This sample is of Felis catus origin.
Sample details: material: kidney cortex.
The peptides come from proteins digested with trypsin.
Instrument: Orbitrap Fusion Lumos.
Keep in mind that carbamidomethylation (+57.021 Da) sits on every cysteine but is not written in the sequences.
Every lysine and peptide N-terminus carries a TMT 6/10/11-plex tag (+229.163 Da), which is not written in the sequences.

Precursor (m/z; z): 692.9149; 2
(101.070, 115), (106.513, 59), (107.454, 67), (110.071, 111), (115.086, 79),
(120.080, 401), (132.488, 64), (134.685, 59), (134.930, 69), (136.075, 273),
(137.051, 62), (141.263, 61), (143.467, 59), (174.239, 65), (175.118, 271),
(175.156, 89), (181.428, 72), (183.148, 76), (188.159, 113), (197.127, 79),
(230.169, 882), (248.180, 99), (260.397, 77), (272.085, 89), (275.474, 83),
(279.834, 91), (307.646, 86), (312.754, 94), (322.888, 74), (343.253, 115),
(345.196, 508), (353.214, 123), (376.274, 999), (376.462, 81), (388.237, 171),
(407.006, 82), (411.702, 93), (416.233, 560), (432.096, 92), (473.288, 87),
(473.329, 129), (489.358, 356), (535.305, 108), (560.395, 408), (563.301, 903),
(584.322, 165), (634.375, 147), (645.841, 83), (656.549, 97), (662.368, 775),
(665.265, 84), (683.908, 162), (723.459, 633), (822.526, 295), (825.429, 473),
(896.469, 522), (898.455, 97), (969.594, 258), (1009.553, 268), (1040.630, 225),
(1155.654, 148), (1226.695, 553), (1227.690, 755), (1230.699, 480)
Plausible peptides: {"DAFVYAIK": "secure, 99%"}
Modified residues: only the fixed ones
Chemical formula: C61[13C]8H107N11[15N]2O16
Calculated monoisotopic mass: 1383.8168 Da
Explained intensity: 63%
Cleavages seen: 7 of 7
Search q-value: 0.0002
Protein: Transmembrane 9 superfamily member (TM9SF3, A0ABI7WYQ7)
Residues: 90-97
Organism: Felis catus
Ions assigned: immonium F at 120.080, immonium Y at 136.075, cleaved tag at 230.169, b1 at 345.196, y1 at 376.274, a2 at 388.237, b2 at 416.233, y2 at 489.358, a3 at 535.305, y3 at 560.395, b3 at 563.301, a4 at 634.375, b4 at 662.368, parent-H2O²⁺ at 683.908, y4 at 723.459, y5 at 822.526, b5 at 825.429, b6 at 896.469, y6 at 969.594, b7 at 1009.553, y7 at 1040.630